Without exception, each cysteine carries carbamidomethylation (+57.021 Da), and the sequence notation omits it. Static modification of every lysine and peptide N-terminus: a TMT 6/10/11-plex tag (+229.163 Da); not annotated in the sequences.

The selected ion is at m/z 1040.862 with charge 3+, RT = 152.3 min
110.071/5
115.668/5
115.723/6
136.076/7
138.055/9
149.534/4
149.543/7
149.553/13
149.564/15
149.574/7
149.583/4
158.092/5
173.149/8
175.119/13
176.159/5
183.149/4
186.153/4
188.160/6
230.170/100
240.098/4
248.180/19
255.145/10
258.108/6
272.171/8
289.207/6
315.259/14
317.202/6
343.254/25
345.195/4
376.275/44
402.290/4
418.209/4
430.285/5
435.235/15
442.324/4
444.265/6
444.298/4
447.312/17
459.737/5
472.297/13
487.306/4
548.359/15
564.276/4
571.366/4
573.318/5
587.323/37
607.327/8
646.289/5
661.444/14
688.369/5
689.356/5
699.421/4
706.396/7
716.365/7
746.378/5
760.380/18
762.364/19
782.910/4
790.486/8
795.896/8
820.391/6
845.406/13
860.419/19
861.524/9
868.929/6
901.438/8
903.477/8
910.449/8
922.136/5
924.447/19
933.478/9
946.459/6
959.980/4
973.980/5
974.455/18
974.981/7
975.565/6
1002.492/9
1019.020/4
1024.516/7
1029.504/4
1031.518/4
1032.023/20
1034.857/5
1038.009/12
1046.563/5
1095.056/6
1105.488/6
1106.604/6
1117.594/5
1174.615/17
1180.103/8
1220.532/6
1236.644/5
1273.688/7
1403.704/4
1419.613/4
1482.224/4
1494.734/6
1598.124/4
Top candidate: SLGCDRPINYNAEQVGAILQQEYPR
Conf.: 0.99
Calculated monoisotopic mass: 3119.5661 Da | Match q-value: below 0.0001
Annotated peaks:
- Imm-Y, 136.076
- y1-NH3+, 158.092
- y1+, 175.119
- cleaved tag, 230.170
- y2-NH3+, 255.145
- y2+, 272.171
- a1+, 289.207
- b1+, 317.202
- a2+, 402.290
- y3-NH3+, 418.209
- b2+, 430.285
- y3+, 435.235
- b6++, 459.737
- b3+, 487.306
- y4+, 564.276
- b11++, 760.380
- b5+, 762.364
- b12++, 795.896
- y6+, 820.391
- b13++, 860.419
- b6-NH3+, 901.438
- b14++, 924.447
- y7+, 933.478
- b15++, 973.980
- b16++, 1002.492
- b17-NH3++, 1029.504
- precursor-H2O+++, 1034.857
- b17++, 1038.009
- y8+, 1046.563
- y9+, 1117.594
- y10+, 1174.615
- y20++, 1180.103
- y11+, 1273.688
Looks chimeric with: LEDEEEMNAELTAK [z=2] - y1+ 376.275, y2+ 447.312, b2+ 472.297, y3+ 548.359, b3+ 587.323, y4+ 661.444, b4+ 716.365, y5+ 790.486, b5+ 845.406, y6+ 861.524, b6+ 974.455, y7+ 975.565, b7+ 1105.488, y8+ 1106.604, b10+ 1419.613

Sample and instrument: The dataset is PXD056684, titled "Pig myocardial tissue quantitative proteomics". This sample is of Sus scrofa domesticus origin. Experimental condition: strain: Large White; material: myocardial tissue. enzyme=trypsin. The peptide ions were fragmented by HCD; the mass spectrometer was Orbitrap Fusion.